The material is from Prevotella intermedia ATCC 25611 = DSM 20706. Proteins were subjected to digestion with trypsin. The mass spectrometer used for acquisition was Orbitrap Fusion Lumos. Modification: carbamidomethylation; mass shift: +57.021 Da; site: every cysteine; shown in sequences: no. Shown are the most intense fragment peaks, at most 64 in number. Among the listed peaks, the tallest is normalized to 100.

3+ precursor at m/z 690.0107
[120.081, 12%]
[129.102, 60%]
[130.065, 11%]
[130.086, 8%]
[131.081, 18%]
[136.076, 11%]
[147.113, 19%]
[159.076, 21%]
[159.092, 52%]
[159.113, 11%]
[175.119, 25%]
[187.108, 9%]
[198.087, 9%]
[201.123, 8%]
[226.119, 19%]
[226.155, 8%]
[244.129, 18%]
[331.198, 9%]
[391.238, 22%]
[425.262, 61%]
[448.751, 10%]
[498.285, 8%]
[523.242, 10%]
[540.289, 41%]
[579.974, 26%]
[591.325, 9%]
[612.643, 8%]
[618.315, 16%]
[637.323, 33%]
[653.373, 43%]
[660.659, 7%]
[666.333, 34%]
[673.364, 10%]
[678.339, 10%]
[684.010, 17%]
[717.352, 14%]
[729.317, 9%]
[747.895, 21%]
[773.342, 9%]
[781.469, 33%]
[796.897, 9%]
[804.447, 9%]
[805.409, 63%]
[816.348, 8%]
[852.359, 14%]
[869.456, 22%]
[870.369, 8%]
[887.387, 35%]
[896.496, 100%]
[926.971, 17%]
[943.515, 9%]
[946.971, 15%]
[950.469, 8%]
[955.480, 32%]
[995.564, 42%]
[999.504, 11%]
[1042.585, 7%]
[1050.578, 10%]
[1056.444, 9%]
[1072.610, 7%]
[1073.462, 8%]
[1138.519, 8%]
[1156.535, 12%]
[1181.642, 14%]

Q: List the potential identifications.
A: ASGN(deam)KDAQNWVDKIDHLR
Assignment confidence: 0.99
Close rivals: none

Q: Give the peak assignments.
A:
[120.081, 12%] unknown
[129.102, 60%] unknown
[130.065, 11%] unknown
[130.086, 8%] unknown
[131.081, 18%] a2
[136.076, 11%] unknown
[147.113, 19%] unknown
[159.076, 21%] b2
[159.092, 52%] Imm-W
[159.113, 11%] unknown
[175.119, 25%] y1
[187.108, 9%] unknown
[198.087, 9%] b3-H2O
[201.123, 8%] unknown
[226.119, 19%] unknown
[226.155, 8%] unknown
[244.129, 18%] N(deam)K internal
[331.198, 9%] unknown
[391.238, 22%] y6++
[425.262, 61%] y3
[448.751, 10%] y7++
[498.285, 8%] y8++
[523.242, 10%] unknown
[540.289, 41%] y4
[579.974, 26%] unknown
[591.325, 9%] y9++
[612.643, 8%] unknown
[618.315, 16%] y15+++
[637.323, 33%] y16+++
[653.373, 43%] y5
[660.659, 7%] unknown
[666.333, 34%] y17+++
[673.364, 10%] unknown
[678.339, 10%] unknown
[684.010, 17%] prec-H2O+++
[717.352, 14%] unknown
[729.317, 9%] unknown
[747.895, 21%] y12++
[773.342, 9%] b8
[781.469, 33%] y6
[796.897, 9%] y13-NH3++
[804.447, 9%] unknown
[805.409, 63%] y13++
[816.348, 8%] unknown
[852.359, 14%] unknown
[869.456, 22%] y14++
[870.369, 8%] unknown
[887.387, 35%] b9
[896.496, 100%] y7
[926.971, 17%] y15++
[943.515, 9%] unknown
[946.971, 15%] y16-NH3++
[950.469, 8%] unknown
[955.480, 32%] y16++
[995.564, 42%] y8
[999.504, 11%] unknown
[1042.585, 7%] unknown
[1050.578, 10%] unknown
[1056.444, 9%] b10-NH3
[1072.610, 7%] unknown
[1073.462, 8%] b10
[1138.519, 8%] unknown
[1156.535, 12%] unknown
[1181.642, 14%] y9